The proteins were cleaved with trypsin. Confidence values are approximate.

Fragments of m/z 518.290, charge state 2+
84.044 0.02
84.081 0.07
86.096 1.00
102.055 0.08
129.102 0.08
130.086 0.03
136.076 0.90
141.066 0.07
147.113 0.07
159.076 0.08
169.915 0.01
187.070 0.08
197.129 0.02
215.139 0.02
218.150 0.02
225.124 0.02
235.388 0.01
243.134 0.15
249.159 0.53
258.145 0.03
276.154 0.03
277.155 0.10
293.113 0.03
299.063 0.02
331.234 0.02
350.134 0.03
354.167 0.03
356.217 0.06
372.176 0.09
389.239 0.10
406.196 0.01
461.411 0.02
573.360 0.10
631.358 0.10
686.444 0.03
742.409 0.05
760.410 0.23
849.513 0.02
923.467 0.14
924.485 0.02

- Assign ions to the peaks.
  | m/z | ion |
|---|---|
| 84.044 | immonium E-H2O |
| 84.081 | immonium K-NH3 |
| 86.096 | immonium L/I |
| 102.055 | immonium E |
| 129.102 | y1-H2O |
| 130.086 | y1-NH3 |
| 136.076 | immonium Y |
| 147.113 | y1 |
| 159.076 | a2 |
| 187.070 | b2 |
| 215.139 | int(IE-CO) |
| 218.150 | y2 |
| 225.124 | int(IE-H2O) |
| 243.134 | int(IE) |
| 293.113 | int(EY) |
| 331.234 | y3 |
| 350.134 | b3 |
| 356.217 | int(IIE) |
| 573.360 | y5 |
| 686.444 | y6 |
| 849.513 | y7 |

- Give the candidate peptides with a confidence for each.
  {"GEYIIEIAK": "confident"}
Probable co-eluting peptide: LYELELEK [z=2] - y2 276.154, b2 277.155, y3 389.239, b3 406.196, y6 760.410, y7 923.467